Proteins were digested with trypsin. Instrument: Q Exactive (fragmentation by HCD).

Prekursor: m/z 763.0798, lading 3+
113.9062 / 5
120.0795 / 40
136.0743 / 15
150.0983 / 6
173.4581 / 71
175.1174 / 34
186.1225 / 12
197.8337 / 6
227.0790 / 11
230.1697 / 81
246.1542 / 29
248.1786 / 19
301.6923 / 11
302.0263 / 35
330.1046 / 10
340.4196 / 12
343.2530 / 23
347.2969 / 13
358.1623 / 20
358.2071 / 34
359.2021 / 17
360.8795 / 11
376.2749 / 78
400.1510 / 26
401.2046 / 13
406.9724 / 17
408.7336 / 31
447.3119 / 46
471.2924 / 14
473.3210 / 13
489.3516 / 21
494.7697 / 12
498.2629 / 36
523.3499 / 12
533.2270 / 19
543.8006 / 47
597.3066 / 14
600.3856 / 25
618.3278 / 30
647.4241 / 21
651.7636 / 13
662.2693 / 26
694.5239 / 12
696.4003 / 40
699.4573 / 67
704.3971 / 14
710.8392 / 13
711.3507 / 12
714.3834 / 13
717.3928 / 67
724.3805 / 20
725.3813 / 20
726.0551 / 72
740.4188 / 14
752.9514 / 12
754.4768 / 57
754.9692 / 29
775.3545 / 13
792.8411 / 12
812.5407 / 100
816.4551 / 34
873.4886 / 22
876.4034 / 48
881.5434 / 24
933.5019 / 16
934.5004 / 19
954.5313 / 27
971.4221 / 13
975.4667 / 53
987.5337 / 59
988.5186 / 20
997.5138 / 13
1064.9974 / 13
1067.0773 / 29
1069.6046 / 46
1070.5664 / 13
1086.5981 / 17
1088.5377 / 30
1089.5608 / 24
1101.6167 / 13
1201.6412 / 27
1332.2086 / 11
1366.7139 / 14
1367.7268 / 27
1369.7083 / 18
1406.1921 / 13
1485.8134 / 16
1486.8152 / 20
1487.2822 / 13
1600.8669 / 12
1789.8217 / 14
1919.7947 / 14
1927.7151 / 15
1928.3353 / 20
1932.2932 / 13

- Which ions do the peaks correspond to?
  y1: 175.1174
y2: 246.1542
y5: 533.2270
y6: 662.2693
y7: 775.3545
y8: 876.4034
y9: 975.4667
y10: 1088.5377
y11: 1201.6412
b4: 618.3278
b5: 717.3928
b6: 816.4551
b7: 873.4886
b8: 987.5337
b9: 1086.5981
y10-H2O: 1070.5664
tag ion: 230.1697

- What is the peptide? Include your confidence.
  [+229.1629]-TTADVVGNVLLVTIEGDDAR - 0.99

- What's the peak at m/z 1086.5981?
  The signal at m/z 1086.5981 corresponds to b9, namely the first 9 residues (TTADVVGNV), charge 1+.